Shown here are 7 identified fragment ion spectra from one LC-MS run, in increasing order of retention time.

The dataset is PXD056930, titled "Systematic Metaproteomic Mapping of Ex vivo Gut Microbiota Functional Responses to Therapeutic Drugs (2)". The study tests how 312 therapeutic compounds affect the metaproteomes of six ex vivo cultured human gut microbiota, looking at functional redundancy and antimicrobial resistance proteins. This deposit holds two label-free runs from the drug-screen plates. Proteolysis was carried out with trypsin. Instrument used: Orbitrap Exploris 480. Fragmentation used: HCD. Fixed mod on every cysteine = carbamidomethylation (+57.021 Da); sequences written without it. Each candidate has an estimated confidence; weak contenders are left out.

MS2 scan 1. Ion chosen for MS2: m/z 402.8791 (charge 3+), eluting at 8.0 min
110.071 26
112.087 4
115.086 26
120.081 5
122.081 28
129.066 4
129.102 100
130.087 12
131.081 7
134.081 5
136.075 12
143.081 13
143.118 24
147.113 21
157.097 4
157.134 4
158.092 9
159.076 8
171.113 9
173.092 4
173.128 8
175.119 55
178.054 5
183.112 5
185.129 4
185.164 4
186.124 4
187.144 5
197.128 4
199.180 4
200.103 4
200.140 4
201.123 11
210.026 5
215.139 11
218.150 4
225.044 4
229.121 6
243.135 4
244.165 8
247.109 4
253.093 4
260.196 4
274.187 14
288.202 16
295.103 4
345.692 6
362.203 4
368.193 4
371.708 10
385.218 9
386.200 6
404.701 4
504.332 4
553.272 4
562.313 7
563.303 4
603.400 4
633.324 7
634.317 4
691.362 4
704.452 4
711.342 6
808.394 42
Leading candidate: AAGAKPSASQYR, probability 0.99
Order not shown by the fragments: A4-K5, S7-A8, S9-Y11
Ions assigned:
110.071 26 unassigned
112.087 4 immonium R-NH3
115.086 26 a2
120.081 5 unassigned
122.081 28 unassigned
129.066 4 unassigned
129.102 100 unassigned
130.087 12 unassigned
131.081 7 unassigned
134.081 5 unassigned
136.075 12 immonium Y
143.081 13 b2
143.118 24 unassigned
147.113 21 unassigned
157.097 4 unassigned
157.134 4 unassigned
158.092 9 y1-NH3
159.076 8 unassigned
171.113 9 unassigned
173.092 4 unassigned
173.128 8 unassigned
175.119 55 y1
178.054 5 unassigned
183.112 5 unassigned
185.129 4 unassigned
185.164 4 unassigned
186.124 4 unassigned
187.144 5 unassigned
197.128 4 unassigned
199.180 4 unassigned
200.103 4 b3
200.140 4 unassigned
201.123 11 unassigned
210.026 5 unassigned
215.139 11 unassigned
218.150 4 unassigned
225.044 4 unassigned
229.121 6 unassigned
243.135 4 unassigned
244.165 8 unassigned
247.109 4 unassigned
253.093 4 unassigned
260.196 4 unassigned
274.187 14 unassigned
288.202 16 unassigned
295.103 4 unassigned
345.692 6 unassigned
362.203 4 unassigned
368.193 4 unassigned
371.708 10 unassigned
385.218 9 unassigned
386.200 6 unassigned
404.701 4 y7++
504.332 4 unassigned
553.272 4 y4
562.313 7 unassigned
563.303 4 unassigned
603.400 4 unassigned
633.324 7 unassigned
634.317 4 unassigned
691.362 4 unassigned
704.452 4 unassigned
711.342 6 y6
808.394 42 y7

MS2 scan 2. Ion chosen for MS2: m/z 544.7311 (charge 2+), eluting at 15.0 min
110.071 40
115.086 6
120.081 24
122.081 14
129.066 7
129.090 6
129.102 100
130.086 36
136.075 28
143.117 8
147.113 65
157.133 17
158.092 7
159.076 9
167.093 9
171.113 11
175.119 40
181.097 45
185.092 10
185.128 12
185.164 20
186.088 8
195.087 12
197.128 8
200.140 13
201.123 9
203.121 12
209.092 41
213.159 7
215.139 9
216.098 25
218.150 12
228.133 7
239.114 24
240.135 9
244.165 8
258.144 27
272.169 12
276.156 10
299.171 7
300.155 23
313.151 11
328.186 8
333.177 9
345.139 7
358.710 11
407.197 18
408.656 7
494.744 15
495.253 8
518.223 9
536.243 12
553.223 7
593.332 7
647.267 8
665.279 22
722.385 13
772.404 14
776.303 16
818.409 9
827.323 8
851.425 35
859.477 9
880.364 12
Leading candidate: [Gln->pyro-Glu]-QPSQEEMEK, probability 0.99
Order not shown by the fragments: Q1-P2, S3-Q4
Ions assigned:
110.071 40 unassigned
115.086 6 unassigned
120.081 24 unassigned
122.081 14 unassigned
129.066 7 unassigned
129.090 6 unassigned
129.102 100 y1-H2O
130.086 36 y1-NH3
136.075 28 unassigned
143.117 8 unassigned
147.113 65 y1
157.133 17 unassigned
158.092 7 unassigned
159.076 9 unassigned
167.093 9 unassigned
171.113 11 unassigned
175.119 40 unassigned
181.097 45 a2
185.092 10 unassigned
185.128 12 unassigned
185.164 20 unassigned
186.088 8 unassigned
195.087 12 unassigned
197.128 8 unassigned
200.140 13 unassigned
201.123 9 unassigned
203.121 12 unassigned
209.092 41 b2
213.159 7 unassigned
215.139 9 unassigned
216.098 25 unassigned
218.150 12 unassigned
228.133 7 unassigned
239.114 24 unassigned
240.135 9 unassigned
244.165 8 unassigned
258.144 27 y2-H2O
272.169 12 unassigned
276.156 10 y2
299.171 7 unassigned
300.155 23 unassigned
313.151 11 int(PSQ)
328.186 8 unassigned
333.177 9 unassigned
345.139 7 int(SQE)
358.710 11 unassigned
407.197 18 y3
408.656 7 unassigned
494.744 15 unassigned
495.253 8 unassigned
518.223 9 y4-H2O
536.243 12 y4
553.223 7 b5
593.332 7 unassigned
647.267 8 y5-H2O
665.279 22 y5
722.385 13 unassigned
772.404 14 unassigned
776.303 16 y6-NH3
818.409 9 unassigned
827.323 8 unassigned
851.425 35 unassigned
859.477 9 unassigned
880.364 12 y7

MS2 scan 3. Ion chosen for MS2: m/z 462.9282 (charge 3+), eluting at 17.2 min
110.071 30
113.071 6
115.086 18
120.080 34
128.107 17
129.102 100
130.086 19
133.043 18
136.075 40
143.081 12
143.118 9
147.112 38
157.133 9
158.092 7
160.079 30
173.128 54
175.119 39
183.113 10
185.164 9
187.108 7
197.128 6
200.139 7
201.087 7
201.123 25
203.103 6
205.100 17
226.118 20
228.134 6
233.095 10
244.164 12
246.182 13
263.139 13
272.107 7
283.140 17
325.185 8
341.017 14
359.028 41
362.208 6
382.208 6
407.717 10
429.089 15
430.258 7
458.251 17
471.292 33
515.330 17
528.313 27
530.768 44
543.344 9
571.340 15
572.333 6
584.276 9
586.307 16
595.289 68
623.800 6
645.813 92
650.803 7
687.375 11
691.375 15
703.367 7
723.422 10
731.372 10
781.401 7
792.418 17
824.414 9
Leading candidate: RGMILCKPGQVK, probability 0.90
Order not shown by the fragments: R1-I4, P8-Q10
Ions assigned:
110.071 30 unassigned
113.071 6 unassigned
115.086 18 unassigned
120.080 34 unassigned
128.107 17 unassigned
129.102 100 y1-H2O
130.086 19 y1-NH3
133.043 18 immonium C(cam)
136.075 40 unassigned
143.081 12 unassigned
143.118 9 unassigned
147.112 38 y1
157.133 9 unassigned
158.092 7 unassigned
160.079 30 unassigned
173.128 54 unassigned
175.119 39 unassigned
183.113 10 unassigned
185.164 9 unassigned
187.108 7 unassigned
197.128 6 unassigned
200.139 7 unassigned
201.087 7 unassigned
201.123 25 unassigned
203.103 6 unassigned
205.100 17 unassigned
226.118 20 unassigned
228.134 6 unassigned
233.095 10 unassigned
244.164 12 unassigned
246.182 13 y2
263.139 13 unassigned
272.107 7 unassigned
283.140 17 unassigned
325.185 8 unassigned
341.017 14 unassigned
359.028 41 unassigned
362.208 6 unassigned
382.208 6 unassigned
407.717 10 unassigned
429.089 15 unassigned
430.258 7 a4
458.251 17 b4
471.292 33 unassigned
515.330 17 unassigned
528.313 27 y5
530.768 44 unassigned
543.344 9 a5
571.340 15 b5
572.333 6 unassigned
584.276 9 unassigned
586.307 16 unassigned
595.289 68 unassigned
623.800 6 unassigned
645.813 92 unassigned
650.803 7 unassigned
687.375 11 unassigned
691.375 15 unassigned
703.367 7 unassigned
723.422 10 unassigned
731.372 10 b6
781.401 7 unassigned
792.418 17 unassigned
824.414 9 unassigned

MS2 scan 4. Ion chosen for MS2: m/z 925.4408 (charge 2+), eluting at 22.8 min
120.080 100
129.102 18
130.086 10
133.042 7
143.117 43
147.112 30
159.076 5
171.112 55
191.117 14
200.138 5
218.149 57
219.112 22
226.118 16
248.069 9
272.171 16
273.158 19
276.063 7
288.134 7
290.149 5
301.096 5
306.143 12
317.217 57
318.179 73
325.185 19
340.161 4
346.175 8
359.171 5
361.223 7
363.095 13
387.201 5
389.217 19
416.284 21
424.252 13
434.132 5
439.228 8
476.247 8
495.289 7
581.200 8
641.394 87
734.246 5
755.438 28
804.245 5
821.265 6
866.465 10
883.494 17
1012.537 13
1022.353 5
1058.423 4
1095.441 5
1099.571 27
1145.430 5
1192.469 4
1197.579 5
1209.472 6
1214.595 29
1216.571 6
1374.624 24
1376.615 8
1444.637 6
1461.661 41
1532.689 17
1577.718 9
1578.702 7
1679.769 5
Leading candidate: AVFASCDSEQNPQVVAK, probability 0.99
Order not shown by the fragments: A1-V2, P12-Q13
Ions assigned:
120.080 100 immonium F
129.102 18 y1-H2O
130.086 10 y1-NH3
133.042 7 immonium C(cam)
143.117 43 a2
147.112 30 y1
159.076 5 int(AS)
171.112 55 b2
191.117 14 int(FA-CO)
200.138 5 y2-H2O
218.149 57 y2
219.112 22 int(FA)
226.118 16 int(PQ)
248.069 9 int(SC)
272.171 16 unassigned
273.158 19 unassigned
276.063 7 int(CD)
288.134 7 int(FAS-H2O)
290.149 5 unassigned
301.096 5 unassigned
306.143 12 int(FAS)
317.217 57 y3
318.179 73 b3
325.185 19 int(PQV)
340.161 4 int(QNP)
346.175 8 unassigned
359.171 5 unassigned
361.223 7 a4
363.095 13 int(SCD)
387.201 5 unassigned
389.217 19 b4
416.284 21 y4
424.252 13 int(PQVV)
434.132 5 int(ASCD)
439.228 8 int(NPQV)
476.247 8 b5
495.289 7 int(PQVVA)
581.200 8 unassigned
641.394 87 y6
734.246 5 unassigned
755.438 28 y7
804.245 5 unassigned
821.265 6 unassigned
866.465 10 y8-NH3
883.494 17 y8
1012.537 13 y9
1022.353 5 unassigned
1058.423 4 unassigned
1095.441 5 b10
1099.571 27 y10
1145.430 5 unassigned
1192.469 4 unassigned
1197.579 5 unassigned
1209.472 6 b11
1214.595 29 y11
1216.571 6 unassigned
1374.624 24 y12
1376.615 8 unassigned
1444.637 6 y13-NH3
1461.661 41 y13
1532.689 17 y14
1577.718 9 unassigned
1578.702 7 unassigned
1679.769 5 y15

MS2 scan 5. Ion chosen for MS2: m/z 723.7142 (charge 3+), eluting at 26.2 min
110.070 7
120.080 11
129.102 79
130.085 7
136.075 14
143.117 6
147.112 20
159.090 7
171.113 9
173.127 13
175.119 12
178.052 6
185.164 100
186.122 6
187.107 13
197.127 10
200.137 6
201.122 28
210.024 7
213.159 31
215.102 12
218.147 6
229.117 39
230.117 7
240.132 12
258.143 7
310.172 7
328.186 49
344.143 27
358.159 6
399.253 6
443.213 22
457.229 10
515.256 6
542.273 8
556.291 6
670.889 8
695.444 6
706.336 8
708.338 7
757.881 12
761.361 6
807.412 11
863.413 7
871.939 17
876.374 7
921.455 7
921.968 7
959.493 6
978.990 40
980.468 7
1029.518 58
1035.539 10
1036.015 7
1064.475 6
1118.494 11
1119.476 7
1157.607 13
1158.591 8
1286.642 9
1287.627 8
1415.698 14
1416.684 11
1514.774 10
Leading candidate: VIDVEVVEEKPAEEAEQKK, probability 0.99
Order not shown by the fragments: P11-K18
Ions assigned:
110.070 7 unassigned
120.080 11 unassigned
129.102 79 y1-H2O
130.085 7 y1-NH3
136.075 14 unassigned
143.117 6 unassigned
147.112 20 y1
159.090 7 unassigned
171.113 9 unassigned
173.127 13 unassigned
175.119 12 unassigned
178.052 6 unassigned
185.164 100 a2
186.122 6 unassigned
187.107 13 int(DV-CO)
197.127 10 unassigned
200.137 6 unassigned
201.122 28 int(ID-CO)
210.024 7 unassigned
213.159 31 b2
215.102 12 int(DV)
218.147 6 unassigned
229.117 39 int(ID)
230.117 7 unassigned
240.132 12 unassigned
258.143 7 y4-NH3++
310.172 7 b3-H2O
328.186 49 b3
344.143 27 int(DVE)
358.159 6 int(VEE)
399.253 6 unassigned
443.213 22 int(DVEV)
457.229 10 int(IDVE)
515.256 6 y9++
542.273 8 unassigned
556.291 6 b5
670.889 8 unassigned
695.444 6 unassigned
706.336 8 unassigned
708.338 7 y12++
757.881 12 y13++
761.361 6 unassigned
807.412 11 y14++
863.413 7 y15-NH3++
871.939 17 y15++
876.374 7 unassigned
921.455 7 unassigned
921.968 7 unassigned
959.493 6 unassigned
978.990 40 y17++
980.468 7 unassigned
1029.518 58 y9
1035.539 10 y18++
1036.015 7 unassigned
1064.475 6 unassigned
1118.494 11 unassigned
1119.476 7 unassigned
1157.607 13 y10
1158.591 8 unassigned
1286.642 9 y11
1287.627 8 unassigned
1415.698 14 y12
1416.684 11 unassigned
1514.774 10 y13

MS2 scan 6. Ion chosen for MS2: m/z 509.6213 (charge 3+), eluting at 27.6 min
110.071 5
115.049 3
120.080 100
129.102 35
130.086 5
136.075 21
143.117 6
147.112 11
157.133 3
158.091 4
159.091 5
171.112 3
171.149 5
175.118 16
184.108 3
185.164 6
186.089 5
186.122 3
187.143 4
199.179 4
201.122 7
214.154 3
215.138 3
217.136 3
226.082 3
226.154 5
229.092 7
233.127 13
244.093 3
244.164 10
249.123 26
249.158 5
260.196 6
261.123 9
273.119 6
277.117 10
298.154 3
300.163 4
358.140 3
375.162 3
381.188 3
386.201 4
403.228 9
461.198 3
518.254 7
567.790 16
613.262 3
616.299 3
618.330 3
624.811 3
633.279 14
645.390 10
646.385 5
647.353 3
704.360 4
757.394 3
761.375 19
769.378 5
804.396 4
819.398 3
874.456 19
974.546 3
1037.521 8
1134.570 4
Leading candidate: GGNVPKDTISNAILK, probability 0.90
Order not shown by the fragments: V4-K6, D7-T8, S10-A12
Ions assigned:
110.071 5 unassigned
115.049 3 b2
120.080 100 unassigned
129.102 35 y1-H2O
130.086 5 y1-NH3
136.075 21 unassigned
143.117 6 unassigned
147.112 11 y1
157.133 3 unassigned
158.091 4 unassigned
159.091 5 unassigned
171.112 3 unassigned
171.149 5 unassigned
175.118 16 unassigned
184.108 3 unassigned
185.164 6 unassigned
186.089 5 unassigned
186.122 3 unassigned
187.143 4 y3++
199.179 4 unassigned
201.122 7 unassigned
214.154 3 unassigned
215.138 3 unassigned
217.136 3 unassigned
226.082 3 unassigned
226.154 5 unassigned
229.092 7 b3
233.127 13 unassigned
244.093 3 unassigned
244.164 10 unassigned
249.123 26 unassigned
249.158 5 unassigned
260.196 6 y2
261.123 9 unassigned
273.119 6 unassigned
277.117 10 unassigned
298.154 3 unassigned
300.163 4 unassigned
358.140 3 unassigned
375.162 3 unassigned
381.188 3 unassigned
386.201 4 unassigned
403.228 9 unassigned
461.198 3 unassigned
518.254 7 unassigned
567.790 16 unassigned
613.262 3 unassigned
616.299 3 unassigned
618.330 3 unassigned
624.811 3 unassigned
633.279 14 unassigned
645.390 10 y6
646.385 5 unassigned
647.353 3 unassigned
704.360 4 unassigned
757.394 3 unassigned
761.375 19 unassigned
769.378 5 b8
804.396 4 unassigned
819.398 3 unassigned
874.456 19 unassigned
974.546 3 y9
1037.521 8 unassigned
1134.570 4 unassigned
Probably mixed in: FENPYLKDDVER (3+), giving 175.118 y1; 277.117 b2; 403.228 y3; 518.254 y4; 633.279 y5; 761.375 y6; 874.456 y7; 1037.521 y8; 1134.570 y9

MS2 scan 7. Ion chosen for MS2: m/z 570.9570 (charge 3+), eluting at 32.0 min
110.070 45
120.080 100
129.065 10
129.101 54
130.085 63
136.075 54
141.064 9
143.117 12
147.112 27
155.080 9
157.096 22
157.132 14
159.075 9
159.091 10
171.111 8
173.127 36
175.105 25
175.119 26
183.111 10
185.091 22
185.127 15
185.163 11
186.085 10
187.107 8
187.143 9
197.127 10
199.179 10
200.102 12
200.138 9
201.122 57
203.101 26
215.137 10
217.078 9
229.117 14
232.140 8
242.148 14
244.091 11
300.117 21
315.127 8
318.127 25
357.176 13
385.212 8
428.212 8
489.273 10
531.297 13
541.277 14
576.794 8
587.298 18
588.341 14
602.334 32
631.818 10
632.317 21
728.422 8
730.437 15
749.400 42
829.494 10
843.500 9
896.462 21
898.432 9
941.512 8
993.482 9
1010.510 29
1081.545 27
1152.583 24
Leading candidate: TTDIQAANFFANNKR, probability 0.99
Order not shown by the fragments: I4-Q5, N12-K14
Ions assigned:
110.070 45 unassigned
120.080 100 immonium F
129.065 10 unassigned
129.101 54 unassigned
130.085 63 unassigned
136.075 54 unassigned
141.064 9 unassigned
143.117 12 unassigned
147.112 27 unassigned
155.080 9 unassigned
157.096 22 unassigned
157.132 14 unassigned
159.075 9 unassigned
159.091 10 unassigned
171.111 8 unassigned
173.127 36 unassigned
175.105 25 a2
175.119 26 y1
183.111 10 unassigned
185.091 22 b2-H2O
185.127 15 unassigned
185.163 11 unassigned
186.085 10 unassigned
187.107 8 unassigned
187.143 9 unassigned
197.127 10 unassigned
199.179 10 unassigned
200.102 12 unassigned
200.138 9 unassigned
201.122 57 unassigned
203.101 26 b2
215.137 10 unassigned
217.078 9 unassigned
229.117 14 unassigned
232.140 8 unassigned
242.148 14 unassigned
244.091 11 unassigned
300.117 21 b3-H2O
315.127 8 unassigned
318.127 25 b3
357.176 13 int(DIQ)
385.212 8 unassigned
428.212 8 int(DIQA)
489.273 10 unassigned
531.297 13 y4
541.277 14 y9++
576.794 8 y10++
587.298 18 unassigned
588.341 14 unassigned
602.334 32 y5
631.818 10 unassigned
632.317 21 y11-NH3++
728.422 8 unassigned
730.437 15 unassigned
749.400 42 y6
829.494 10 unassigned
843.500 9 unassigned
896.462 21 y7
898.432 9 unassigned
941.512 8 unassigned
993.482 9 y8-NH3
1010.510 29 y8
1081.545 27 y9
1152.583 24 y10